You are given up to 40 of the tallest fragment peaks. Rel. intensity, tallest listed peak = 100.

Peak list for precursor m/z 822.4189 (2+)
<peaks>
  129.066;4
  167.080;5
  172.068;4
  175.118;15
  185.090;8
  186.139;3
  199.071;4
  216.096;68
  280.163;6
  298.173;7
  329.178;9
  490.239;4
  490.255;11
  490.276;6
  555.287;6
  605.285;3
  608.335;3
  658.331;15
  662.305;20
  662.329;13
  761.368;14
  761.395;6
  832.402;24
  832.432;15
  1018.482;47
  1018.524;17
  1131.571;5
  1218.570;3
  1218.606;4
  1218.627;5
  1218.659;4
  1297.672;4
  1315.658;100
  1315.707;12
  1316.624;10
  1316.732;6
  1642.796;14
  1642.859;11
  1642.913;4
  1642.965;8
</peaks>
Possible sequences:
#1 TNIPSIWAVGDVTDR [0.99]
PTMs: none
Chemical formula: C72H114N20O24
Calculated monoisotopic mass: 1642.8315 Da
Mass error: -5.0 ppm
Bond coverage: 11 of 14
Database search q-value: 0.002
Observed mass: 1642.823 Da
Fragment matches:
- y1, 175.118
- y4, 490.255
- y5, 605.285
- y6, 662.305
- y7, 761.368
- y8, 832.402
- y9, 1018.482
- y10, 1131.571
- y11, 1218.606
- y12, 1315.658
- y12++, 658.331
- b2, 216.096
- b3, 329.178
- b2-NH3, 199.071
- b6-H2O, 608.335
- internal-PS-H2O, 167.080
- internal-PS, 185.090
- internal-IPS-H2O, 280.163
- internal-IPS, 298.173
- internal-PSIWA, 555.287

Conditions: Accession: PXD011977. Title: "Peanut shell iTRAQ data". Organism: Arachis hypogaea. The sample: run type: fraction series; material: shell; extract: high-pH reversed-phase peptide fraction; itraq channels: mixed treatment conditions. Digestion: trypsin. Recorded on TripleTOF 5600.